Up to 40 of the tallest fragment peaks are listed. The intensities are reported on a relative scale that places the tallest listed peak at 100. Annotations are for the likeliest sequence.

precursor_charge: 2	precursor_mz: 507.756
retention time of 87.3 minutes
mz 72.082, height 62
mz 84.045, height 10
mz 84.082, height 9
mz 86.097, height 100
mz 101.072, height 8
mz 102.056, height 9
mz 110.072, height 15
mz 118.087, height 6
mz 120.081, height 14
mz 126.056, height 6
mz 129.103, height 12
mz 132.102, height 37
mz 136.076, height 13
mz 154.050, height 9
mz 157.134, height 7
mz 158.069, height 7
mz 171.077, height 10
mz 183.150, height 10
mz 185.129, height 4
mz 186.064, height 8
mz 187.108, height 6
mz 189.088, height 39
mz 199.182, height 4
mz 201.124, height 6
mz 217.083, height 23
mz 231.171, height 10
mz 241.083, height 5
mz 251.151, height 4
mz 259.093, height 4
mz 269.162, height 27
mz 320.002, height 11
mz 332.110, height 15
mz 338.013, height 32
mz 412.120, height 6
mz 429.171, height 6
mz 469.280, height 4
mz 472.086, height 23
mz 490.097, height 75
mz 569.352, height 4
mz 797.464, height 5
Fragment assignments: 132.102 is y1 +L, 231.171 is y2 +V, 259.093 is b2 +EE, 241.083 is b2-H2O, 102.056 is a1, 72.082 is imm. V, 84.045 is imm. E-H2O, 86.097 is imm. L/I
Candidate sequences: {"EEEEGPIVL": "good"}
Elemental formula: C44H71N9O18; Monoisotopic mass: 1013.4917 Da; Bond coverage: 3 of 8; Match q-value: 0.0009; Protein match: Probable ATP-dependent RNA helicase DDX27 (DDX27, Q96GQ7); Location: 28-36; Species: Homo sapiens; Observed mass: 1013.497 Da; Order not shown by the fragments: E3-I7

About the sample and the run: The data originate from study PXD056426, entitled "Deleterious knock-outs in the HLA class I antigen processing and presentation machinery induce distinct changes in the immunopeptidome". This sample is of Homo sapiens origin. Experimental condition: strain: HAP1; material: cultured cells; extract: HLA class I immunopeptides (W6/32 immunoprecipitation). The peptides under study were measured in the absence of a protease digestion step. The instrument in this experiment was Q Exactive HF; ions were fragmented by HCD.